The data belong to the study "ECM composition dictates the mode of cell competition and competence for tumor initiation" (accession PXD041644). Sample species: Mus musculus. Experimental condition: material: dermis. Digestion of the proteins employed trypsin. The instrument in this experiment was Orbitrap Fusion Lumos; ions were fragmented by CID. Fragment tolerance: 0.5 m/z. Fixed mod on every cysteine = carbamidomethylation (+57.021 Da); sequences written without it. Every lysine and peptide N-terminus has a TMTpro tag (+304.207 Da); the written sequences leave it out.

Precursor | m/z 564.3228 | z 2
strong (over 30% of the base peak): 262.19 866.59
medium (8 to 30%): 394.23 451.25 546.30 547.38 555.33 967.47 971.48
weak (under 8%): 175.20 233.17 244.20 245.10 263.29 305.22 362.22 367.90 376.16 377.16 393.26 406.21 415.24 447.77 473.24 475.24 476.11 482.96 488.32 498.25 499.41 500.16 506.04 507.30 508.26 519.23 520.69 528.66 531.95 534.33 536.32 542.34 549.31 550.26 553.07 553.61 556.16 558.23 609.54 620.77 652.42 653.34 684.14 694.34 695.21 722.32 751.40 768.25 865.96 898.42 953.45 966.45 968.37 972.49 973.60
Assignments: 262.19 [y2], 377.16 [y3], 722.32 [y6], 406.21 [b1], 652.42 [b3], 751.40 [b4], 866.59 [b5], 245.10 [y2-NH3], 555.33 [precursor-H2O^2], 653.34 [b3 iso1]
Proposed sequence: TFVVDSR
Reliability: high, 98%
Monoisotopic mass: 1126.6307 Da
Precursor error: +0.3 ppm
Cleavages seen: 4 of 6
Residues the ladder does not order: F2-V3, S6-R7